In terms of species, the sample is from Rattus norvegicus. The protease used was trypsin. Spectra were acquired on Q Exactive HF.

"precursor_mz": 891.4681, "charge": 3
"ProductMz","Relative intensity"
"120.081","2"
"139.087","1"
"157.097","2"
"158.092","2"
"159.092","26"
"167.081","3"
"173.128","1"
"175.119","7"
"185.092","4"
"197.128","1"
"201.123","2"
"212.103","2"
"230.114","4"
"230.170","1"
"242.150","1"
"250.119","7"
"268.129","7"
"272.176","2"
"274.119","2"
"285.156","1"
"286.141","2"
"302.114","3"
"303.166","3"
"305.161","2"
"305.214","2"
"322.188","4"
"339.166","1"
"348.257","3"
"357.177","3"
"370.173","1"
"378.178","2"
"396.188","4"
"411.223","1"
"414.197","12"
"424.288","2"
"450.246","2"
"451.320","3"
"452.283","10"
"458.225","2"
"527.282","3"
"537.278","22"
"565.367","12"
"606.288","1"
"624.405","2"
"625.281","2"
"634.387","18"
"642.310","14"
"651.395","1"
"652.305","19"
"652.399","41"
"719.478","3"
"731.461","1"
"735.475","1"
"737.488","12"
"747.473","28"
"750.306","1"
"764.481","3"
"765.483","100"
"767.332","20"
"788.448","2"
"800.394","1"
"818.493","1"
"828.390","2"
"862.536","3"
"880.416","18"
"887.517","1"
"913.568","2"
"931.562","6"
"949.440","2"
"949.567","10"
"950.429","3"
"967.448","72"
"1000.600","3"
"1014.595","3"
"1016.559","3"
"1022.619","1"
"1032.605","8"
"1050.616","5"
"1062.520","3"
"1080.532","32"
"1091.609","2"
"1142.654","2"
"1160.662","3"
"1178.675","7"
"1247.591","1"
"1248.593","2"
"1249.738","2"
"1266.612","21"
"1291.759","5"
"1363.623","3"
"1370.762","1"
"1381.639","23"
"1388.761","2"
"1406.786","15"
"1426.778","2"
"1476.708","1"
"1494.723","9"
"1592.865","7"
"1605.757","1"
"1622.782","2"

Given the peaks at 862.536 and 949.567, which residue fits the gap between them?
The step is 87.031; serine (S) has residue mass 87.032 and matches it.

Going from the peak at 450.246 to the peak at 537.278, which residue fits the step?
The gap comes to 87.032. The residue that fits is serine (S), residue mass 87.032.

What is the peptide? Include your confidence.
* (tmtpro)-FLSLPSTQLDWLSLDDSQFR 0.99

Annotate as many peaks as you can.
  120.081 imm(F)
  157.097 int(PS-CO)
  158.092 y1-NH3
  159.092 imm(W)
  167.081 int(PS-H2O)
  173.128 int(LS-CO)
  175.119 y1
  185.092 int(PS)
  201.123 int(LS)
  212.103 int(TQ-H2O)
  230.114 int(TQ)
  242.150 int(QL)
  268.129 int(PST-H2O)
  274.119 int(DW-CO)
  286.141 int(PST)
  302.114 int(DW)
  305.161 y2-NH3
  305.214 whole tag
  322.188 y2
  357.177 int(QLD)
  414.197 int(PSTQ)
  424.288 a1
  450.246 y3
  452.283 b1
  458.225 int(TQLD)
  527.282 int(PSTQL)
  537.278 y4
  565.367 b2
  624.405 a3
  634.387 b3-H2O
  642.310 int(PSTQLD)
  652.305 y5
  652.399 b3
  737.488 a4
  747.473 b4-H2O
  750.306 y6-NH3
  765.483 b4
  767.332 y6
  862.536 b5
  880.416 y7
  931.562 b6-H2O
  949.440 y8-H2O
  949.567 b6
  950.429 y8-NH3
  967.448 y8
  1022.619 a7
  1032.605 b7-H2O
  1050.616 b7
  1062.520 y9-H2O
  1080.532 y9
  1160.662 b8-H2O
  1178.675 b8
  1248.593 y10-H2O
  1266.612 y10
  1291.759 b9
  1363.623 y11-H2O
  1381.639 y11
  1406.786 b10
  1476.708 y12-H2O
  1494.723 y12
  1592.865 b11
  1605.757 y13-NH3
  1622.782 y13

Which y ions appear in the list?
y1, y2, y3, y4, y5, y6, y7, y8, y9, y10, y11, y12 and y13.